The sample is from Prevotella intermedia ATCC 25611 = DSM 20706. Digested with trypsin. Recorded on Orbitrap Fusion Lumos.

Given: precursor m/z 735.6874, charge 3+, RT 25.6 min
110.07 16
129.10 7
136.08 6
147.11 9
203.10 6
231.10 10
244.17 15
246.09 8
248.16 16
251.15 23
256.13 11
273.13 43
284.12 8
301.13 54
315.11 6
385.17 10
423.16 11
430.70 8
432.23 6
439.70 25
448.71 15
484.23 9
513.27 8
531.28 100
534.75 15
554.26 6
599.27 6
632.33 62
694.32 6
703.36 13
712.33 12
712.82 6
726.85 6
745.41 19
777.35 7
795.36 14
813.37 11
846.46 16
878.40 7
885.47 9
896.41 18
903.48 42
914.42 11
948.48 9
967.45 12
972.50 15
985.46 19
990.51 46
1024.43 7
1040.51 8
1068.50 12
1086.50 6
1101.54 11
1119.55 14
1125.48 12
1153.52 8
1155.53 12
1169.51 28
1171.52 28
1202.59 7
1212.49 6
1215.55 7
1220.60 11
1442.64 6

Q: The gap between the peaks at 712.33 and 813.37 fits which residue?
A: Gap: 101.04 | Match: threonine (T) | Residue mass: 101.05

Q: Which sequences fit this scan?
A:
#1 LHTSN[+0.9840]GTTTATESGTITPGETK (probable)

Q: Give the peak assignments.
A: 531.28 = y5, 632.33 = y6, 990.51 = y10, 903.48 = y9, 251.15 = b2, 745.41 = y7, 985.46 = b10, 896.41 = b9-18, 846.46 = y8, 110.07 = immonium H, 248.16 = y2, 534.75 = b11-18^2, 448.71 = b9-18^2, 972.50 = y10-18, 795.36 = b8-18, 1119.55 = y11, 967.45 = b10-18, 712.33 = b7, 1068.50 = b11-18, 256.13 = int(TPG), 914.42 = b9, 1101.54 = y11-18, 813.37 = b8, 1220.60 = y12, 385.17 = int(TPGE), 231.10 = int(TE), 885.47 = y9-18, 147.11 = y1, 484.23 = b10-18^2, 513.27 = y5-18, 284.12 = int(PGE), 129.10 = y1-18, 1202.59 = y12-18, 1215.55 = b12, 599.27 = b12-18^2, 203.10 = int(TT), 1086.50 = b11, 554.26 = b5, 694.32 = b7-18, 1442.64 = b15-18